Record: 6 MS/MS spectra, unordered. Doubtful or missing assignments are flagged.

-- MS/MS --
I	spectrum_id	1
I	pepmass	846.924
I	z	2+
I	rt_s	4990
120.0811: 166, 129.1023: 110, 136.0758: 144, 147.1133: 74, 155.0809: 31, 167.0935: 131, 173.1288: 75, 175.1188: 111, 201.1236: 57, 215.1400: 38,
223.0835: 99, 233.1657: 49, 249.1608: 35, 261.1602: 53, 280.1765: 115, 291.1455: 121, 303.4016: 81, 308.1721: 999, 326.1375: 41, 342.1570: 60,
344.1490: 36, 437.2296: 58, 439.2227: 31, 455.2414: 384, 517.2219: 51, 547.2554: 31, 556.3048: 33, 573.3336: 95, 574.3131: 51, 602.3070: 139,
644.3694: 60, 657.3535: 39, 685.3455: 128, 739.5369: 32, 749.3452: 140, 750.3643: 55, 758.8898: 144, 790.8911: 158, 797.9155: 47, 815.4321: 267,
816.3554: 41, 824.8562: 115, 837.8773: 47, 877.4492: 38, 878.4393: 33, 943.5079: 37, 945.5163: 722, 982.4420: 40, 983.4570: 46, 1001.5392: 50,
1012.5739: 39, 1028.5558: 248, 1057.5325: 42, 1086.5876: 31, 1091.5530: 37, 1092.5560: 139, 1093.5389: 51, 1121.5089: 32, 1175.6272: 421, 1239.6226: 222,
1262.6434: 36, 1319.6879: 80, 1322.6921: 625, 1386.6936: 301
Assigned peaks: none
Hits: no reliable match

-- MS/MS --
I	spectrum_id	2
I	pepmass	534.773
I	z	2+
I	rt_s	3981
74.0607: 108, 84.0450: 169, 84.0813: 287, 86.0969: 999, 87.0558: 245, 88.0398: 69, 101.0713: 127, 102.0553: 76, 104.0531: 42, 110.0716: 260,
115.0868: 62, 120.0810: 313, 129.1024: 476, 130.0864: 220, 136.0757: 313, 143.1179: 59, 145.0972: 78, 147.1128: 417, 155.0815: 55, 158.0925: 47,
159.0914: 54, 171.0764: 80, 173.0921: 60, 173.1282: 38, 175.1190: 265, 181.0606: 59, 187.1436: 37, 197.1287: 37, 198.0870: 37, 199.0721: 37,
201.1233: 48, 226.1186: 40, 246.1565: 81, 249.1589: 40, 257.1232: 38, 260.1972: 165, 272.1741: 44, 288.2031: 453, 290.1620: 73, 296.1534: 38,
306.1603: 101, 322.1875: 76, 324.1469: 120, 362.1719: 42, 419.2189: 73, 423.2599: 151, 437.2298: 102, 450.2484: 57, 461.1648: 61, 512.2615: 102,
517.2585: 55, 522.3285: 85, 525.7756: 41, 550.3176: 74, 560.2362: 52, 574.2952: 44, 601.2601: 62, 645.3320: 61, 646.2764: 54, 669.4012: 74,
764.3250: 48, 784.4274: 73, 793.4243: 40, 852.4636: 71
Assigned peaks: y1 147.11; y2 260.20; y3 423.26; y4 522.33; y5 669.40; y6 784.43; b2 198.09; b6 646.28; y1-H2O 129.10; y1-NH3 130.09; b2-NH3 181.06; a1 87.06; a3 257.12; internal T(-h2o)S 171.08; internal DFV 362.17; immonium K-NH3 84.08; immonium L/I 86.10; immonium D 88.04; immonium F 120.08; immonium Y 136.08
Hits:
  NT(-h2o)SDFVYLK 0.65
  NTS(-h2o)DFVYLK 0.20
Protein: Disks large homolog 1 (DLG1, Q12959)

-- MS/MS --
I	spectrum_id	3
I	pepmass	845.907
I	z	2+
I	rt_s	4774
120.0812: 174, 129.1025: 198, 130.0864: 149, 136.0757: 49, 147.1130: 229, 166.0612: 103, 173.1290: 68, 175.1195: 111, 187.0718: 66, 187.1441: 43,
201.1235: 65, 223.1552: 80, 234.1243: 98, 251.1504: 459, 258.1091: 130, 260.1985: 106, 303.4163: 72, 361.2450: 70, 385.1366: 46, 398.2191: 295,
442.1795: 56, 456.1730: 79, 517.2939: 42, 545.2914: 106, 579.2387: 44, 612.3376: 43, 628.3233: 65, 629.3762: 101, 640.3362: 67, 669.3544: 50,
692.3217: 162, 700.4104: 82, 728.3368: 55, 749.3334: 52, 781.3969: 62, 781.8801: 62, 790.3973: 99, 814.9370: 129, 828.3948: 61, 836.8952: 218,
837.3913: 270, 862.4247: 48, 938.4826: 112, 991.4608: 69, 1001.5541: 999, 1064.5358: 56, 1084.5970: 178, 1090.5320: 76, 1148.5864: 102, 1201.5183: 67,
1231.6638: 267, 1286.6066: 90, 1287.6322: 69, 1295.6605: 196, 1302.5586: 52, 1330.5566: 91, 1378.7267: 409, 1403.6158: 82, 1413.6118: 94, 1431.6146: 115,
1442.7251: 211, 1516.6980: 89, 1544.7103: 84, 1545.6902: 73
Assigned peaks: y1 147.11; y2 260.20; y3 361.25; y6 728.34; y8 938.48; b2 187.07; b3 258.11; b11 1201.52; b12 1330.56; b13 1431.61; y1-H2O 129.10; y1-NH3 130.09; b13-H2O 1413.61; a12 1302.56; a13 1403.62; p-H2O++ 836.90; p-NH3++ 837.39; immonium F 120.08
Hits:
  EGAFSNFPISEETIK with a sodium ion in place of a proton (+21.982 Da); the site is not settled 0.90

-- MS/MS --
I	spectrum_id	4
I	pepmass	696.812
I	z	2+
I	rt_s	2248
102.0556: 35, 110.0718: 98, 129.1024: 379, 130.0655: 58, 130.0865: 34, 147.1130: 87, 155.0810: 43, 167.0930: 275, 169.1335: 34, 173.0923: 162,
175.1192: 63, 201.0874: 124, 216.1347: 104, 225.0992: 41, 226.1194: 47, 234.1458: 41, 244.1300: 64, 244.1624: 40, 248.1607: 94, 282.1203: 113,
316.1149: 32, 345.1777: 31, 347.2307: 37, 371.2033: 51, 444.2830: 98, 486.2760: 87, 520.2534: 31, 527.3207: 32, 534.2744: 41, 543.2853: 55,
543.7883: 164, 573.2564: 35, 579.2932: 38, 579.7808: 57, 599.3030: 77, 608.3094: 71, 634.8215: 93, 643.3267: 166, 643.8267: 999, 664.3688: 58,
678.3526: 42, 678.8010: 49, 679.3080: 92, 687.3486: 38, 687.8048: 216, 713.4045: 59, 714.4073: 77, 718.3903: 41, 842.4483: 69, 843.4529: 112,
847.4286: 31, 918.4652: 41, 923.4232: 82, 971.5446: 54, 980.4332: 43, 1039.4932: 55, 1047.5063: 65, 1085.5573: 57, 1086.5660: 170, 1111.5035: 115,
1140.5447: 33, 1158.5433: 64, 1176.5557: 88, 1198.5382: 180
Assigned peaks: y1 175.12; y8 923.42; y10 1111.50; y11 1198.54; b2 282.12; y4-H2O 520.25; a1 167.09; p-H2O++ 687.80; immonium E 102.06; immonium H 110.07
Hits:
  (cam)-HSSTPNSSEFSR 0.40

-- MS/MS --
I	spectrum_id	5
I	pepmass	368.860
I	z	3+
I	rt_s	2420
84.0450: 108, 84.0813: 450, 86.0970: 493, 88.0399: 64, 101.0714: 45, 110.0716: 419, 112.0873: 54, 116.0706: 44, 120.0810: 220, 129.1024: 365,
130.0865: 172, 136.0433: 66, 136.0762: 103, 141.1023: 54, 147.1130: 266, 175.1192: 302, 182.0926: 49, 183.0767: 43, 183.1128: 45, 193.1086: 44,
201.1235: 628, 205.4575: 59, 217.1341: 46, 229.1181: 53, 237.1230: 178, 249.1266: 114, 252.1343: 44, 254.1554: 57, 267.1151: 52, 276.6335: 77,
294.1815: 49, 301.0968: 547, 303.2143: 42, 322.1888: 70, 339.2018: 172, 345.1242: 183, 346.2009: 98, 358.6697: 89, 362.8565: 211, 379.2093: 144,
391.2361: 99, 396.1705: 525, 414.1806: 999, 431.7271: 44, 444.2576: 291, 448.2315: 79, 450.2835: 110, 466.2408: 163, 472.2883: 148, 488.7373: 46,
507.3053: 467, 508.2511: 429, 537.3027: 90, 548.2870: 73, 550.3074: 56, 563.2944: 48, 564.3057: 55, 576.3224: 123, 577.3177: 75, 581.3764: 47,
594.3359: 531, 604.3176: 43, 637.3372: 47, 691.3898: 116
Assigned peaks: y1 147.11; y2 303.21; y3 450.28; y4 507.31; y4++ 254.16; y5 594.34; y6 691.39; y6++ 346.20; b2 301.10; b3 414.18; y1-H2O 129.10; y1-NH3 130.09; y3-NH3++ 217.13; y5-H2O 576.32; b3-H2O 396.17; p-H2O+++ 362.86; internal SGFR 448.23; immonium K-NH3 84.08; immonium L/I 86.10; immonium H 110.07; immonium R-NH3 112.09; immonium F 120.08
Hits:
  HM(diox)LPSGFRK 0.85
Calculated mass: 1103.5546 Da
Intensity explained: 58%
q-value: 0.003
Protein: Large ribosomal subunit protein eL32 (RPL32, P62910)

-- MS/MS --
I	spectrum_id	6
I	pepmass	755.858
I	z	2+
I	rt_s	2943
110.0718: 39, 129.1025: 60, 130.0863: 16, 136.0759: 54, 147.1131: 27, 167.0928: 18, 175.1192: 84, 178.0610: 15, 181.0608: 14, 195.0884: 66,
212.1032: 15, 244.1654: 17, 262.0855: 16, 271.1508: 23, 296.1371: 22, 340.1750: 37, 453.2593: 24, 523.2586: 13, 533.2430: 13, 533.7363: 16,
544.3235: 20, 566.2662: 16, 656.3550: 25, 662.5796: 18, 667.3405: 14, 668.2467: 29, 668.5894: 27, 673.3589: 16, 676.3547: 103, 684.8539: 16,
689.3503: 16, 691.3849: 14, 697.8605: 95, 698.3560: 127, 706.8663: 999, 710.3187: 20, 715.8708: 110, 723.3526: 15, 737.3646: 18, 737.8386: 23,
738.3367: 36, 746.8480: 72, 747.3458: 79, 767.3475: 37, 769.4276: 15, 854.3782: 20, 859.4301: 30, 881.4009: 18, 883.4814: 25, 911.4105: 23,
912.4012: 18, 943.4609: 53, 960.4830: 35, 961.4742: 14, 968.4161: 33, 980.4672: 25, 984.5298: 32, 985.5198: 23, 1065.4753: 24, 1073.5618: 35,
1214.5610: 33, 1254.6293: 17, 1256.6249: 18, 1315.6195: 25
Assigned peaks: y1 175.12; y6 767.35; y7 881.40; y8 980.47; y10 1214.56; y11 1315.62; b2 195.09; b3 296.14; a2 167.09; p-NH3++ 746.85; immonium H 110.07; immonium Y 136.08; p-NH3++ M+1 747.35
Hits:
  GHTSFVNSC(pam)YPAR at M+1 0.65

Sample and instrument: Sampled organism(s): Homo sapiens. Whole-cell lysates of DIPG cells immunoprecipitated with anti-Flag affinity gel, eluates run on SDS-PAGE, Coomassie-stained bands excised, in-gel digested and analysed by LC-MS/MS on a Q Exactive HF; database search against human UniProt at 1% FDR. Sample details: material: anti-Flag immunoprecipitate from whole-cell lysate; extract: Flag affinity pull-down, SDS-PAGE gel bands. The sample was digested using trypsin. Mass spectrometer: Q Exactive HF. Fragmentation method: HCD.